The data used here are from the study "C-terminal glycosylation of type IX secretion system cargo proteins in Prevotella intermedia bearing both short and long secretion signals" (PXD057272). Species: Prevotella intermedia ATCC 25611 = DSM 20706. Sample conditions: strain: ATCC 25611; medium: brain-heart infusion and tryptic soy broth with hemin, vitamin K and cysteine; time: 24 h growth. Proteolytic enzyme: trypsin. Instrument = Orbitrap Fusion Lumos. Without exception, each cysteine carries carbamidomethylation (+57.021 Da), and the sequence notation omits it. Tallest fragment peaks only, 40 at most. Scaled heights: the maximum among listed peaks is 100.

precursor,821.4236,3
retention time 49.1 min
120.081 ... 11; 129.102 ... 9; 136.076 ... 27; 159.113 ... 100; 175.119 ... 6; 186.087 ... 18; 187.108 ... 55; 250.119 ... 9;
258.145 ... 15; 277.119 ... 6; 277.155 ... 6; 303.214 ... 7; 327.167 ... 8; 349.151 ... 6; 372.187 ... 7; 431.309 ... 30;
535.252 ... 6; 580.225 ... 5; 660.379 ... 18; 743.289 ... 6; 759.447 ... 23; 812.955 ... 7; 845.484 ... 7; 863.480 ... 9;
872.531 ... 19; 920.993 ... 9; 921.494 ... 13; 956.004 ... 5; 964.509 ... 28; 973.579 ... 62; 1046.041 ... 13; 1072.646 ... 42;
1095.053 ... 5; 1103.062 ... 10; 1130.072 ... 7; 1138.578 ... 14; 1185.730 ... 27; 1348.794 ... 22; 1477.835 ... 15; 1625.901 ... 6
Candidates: {"SVANYSDTFEYLVTLVNDKRK": "99%"}
Modifications: none; Explained intensity: 92%; Bonds covered: 17 of 20; Precursor neutral mass: 2461.249 Da; Order taken from the database: S1-V2, N17-D18, R20-K21
Fragment annotation: 120.081 (imm F), 129.102 (y1-H2O+), 136.076 (imm Y), 159.113 (a2+), 186.087 (AN internal), 187.108 (b2+), 258.145 (b3+), 277.119 (FE internal), 277.155 (YL internal), 303.214 (y2+), 349.151 (ANY internal), 372.187 (b4+), 431.309 (y3+), 535.252 (b5+), 660.379 (y5+), 759.447 (y6+), 812.955 (y13++), 863.480 (y14++), 872.531 (y7+), 920.993 (y15++), 921.494 (y15++ M+1), 956.004 (y16-NH3++), 964.509 (y16++), 973.579 (y8+), 1046.041 (y17++), 1072.646 (y9+), 1103.062 (y18++), 1130.072 (y19-NH3++), 1138.578 (y19++), 1185.730 (y10+), 1348.794 (y11+), 1477.835 (y12+)